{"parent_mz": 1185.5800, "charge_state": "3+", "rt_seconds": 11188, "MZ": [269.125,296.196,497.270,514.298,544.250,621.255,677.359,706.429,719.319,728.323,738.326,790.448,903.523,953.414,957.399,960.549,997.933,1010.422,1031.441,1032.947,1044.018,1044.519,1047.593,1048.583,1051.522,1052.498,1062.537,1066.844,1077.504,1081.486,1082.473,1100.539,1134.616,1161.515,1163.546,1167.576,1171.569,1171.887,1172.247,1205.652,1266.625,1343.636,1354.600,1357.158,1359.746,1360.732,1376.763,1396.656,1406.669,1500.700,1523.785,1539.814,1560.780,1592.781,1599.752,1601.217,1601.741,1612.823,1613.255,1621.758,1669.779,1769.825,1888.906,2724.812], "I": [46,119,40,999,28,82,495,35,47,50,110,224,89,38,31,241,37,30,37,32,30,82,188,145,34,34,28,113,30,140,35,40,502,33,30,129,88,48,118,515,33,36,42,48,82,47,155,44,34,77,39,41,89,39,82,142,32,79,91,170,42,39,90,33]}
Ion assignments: 514.298 is y4; 677.359 is y5; 790.448 is y6; 903.523 is y7; 960.549 is y8; 1047.593 is y9; 1134.616 is y10; 1205.652 is y11; 1376.763 is y12; 1539.814 is y13; 1051.522 is b10; 1266.625 is b13; 497.270 is y4-17; 1359.746 is y12-17; 1769.825 is y15-17; 1171.569 is y20-18^2+; 296.196 is b3-18; 1081.486 is b20-17^2+; 269.125 is int PGN; 544.250 is int PGNFQ
Matches:
- ITVPGNFQGHSGAQC[+57.0215]ITC[+57.0215]SYK[+43.0058]ASSGLLYPLER | 0.90
Molecular formula: C154H240N44O49S2
Calculated mass: 3553.7082 Da
Mass error: +2.8 ppm
Intensity explained: 60%
Backbone bonds with an ion: 12 of 31
Taxon: Homo sapiens
Observed mass: 3553.718 Da
Order taken from the database: I1-H10, S11-A13, Q14-S19, P29-R32

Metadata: Species sampled: Homo sapiens. Sample conditions: strain: LoVo. The peptides result from digestion with trypsin. These are HCD spectra.